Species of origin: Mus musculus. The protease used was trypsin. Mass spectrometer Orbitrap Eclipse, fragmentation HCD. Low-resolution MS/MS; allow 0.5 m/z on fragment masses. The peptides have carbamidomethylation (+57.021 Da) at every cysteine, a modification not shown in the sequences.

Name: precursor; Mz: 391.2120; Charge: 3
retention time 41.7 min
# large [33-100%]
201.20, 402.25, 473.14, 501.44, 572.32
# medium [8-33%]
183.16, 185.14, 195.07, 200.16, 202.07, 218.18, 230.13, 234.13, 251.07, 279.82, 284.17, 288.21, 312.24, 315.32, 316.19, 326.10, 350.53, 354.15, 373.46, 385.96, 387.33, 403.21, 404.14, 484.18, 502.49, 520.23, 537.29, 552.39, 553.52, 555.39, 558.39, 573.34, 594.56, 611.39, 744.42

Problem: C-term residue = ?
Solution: That is arginine (R).

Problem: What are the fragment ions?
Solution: y2 +LR at 288.21, y3 +N at 402.25, y4 +V at 501.44, b3 +TDH at 354.15, b5 +FA at 572.32, b7++ +VV at 385.96, y3 isotope at 403.21, y4 isotope at 502.49, b5 isotope at 573.34

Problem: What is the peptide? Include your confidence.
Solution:
1) TDHFAVVNLR	near certain

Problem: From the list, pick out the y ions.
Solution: y2, y3 and y4.

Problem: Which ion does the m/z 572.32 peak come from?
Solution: At m/z 572.32: b5, corresponding to the first 5 residues (TDHFA), charge 1+.

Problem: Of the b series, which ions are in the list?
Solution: b3, b5 and b7.

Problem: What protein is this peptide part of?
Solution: Fanconi anemia group I protein homolog (Fanci, Q8K368), residues 1065 to 1074.